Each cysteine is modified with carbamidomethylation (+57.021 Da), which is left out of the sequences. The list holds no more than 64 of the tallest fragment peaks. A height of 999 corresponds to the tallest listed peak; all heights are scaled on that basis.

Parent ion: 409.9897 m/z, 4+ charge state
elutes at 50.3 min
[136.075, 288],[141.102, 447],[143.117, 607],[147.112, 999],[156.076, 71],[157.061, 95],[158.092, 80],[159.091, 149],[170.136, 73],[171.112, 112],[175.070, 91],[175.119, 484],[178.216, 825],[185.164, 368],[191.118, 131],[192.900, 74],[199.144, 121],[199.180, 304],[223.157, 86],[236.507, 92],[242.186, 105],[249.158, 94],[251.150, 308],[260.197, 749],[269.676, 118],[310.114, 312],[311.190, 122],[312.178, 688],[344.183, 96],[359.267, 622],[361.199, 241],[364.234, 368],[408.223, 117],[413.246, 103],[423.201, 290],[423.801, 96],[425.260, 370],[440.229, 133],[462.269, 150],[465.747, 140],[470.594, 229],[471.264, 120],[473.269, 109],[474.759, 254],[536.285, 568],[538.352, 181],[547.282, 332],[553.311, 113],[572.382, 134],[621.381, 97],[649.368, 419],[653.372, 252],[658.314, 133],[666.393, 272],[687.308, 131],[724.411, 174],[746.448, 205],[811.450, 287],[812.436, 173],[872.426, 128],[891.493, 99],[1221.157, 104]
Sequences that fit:
1) LLHGDIK(+114.04)SSNVVIK	99%
Formula: C72H125N21O22
Backbone bonds with an ion: 8 of 13
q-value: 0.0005
Source protein: Lymphokine-activated killer T-cell-originated protein kinase (PBK, Q96KB5)
Residues: 163-176
Organism: Homo sapiens
Measured neutral mass: 1635.930 Da
Peak annotations:
147.112,y1
199.180,a2
242.186,y2-H2O
260.197,y2
310.114,int HGD
359.267,y3
364.234,b3
423.201,int LHGD
536.285,b5
572.382,y5
649.368,b6
746.448,y7
891.493,b7

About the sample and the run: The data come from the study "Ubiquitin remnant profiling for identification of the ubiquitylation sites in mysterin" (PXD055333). Species: Homo sapiens. Experimental condition: strain: HEK293T; material: cells; genotype: mysterin wild type overexpression; extract: K-ε-GG ubiquitin remnant peptide enrichment. The digest was prepared with trypsin. Fragmentation: HCD; instrument: Orbitrap Fusion Lumos.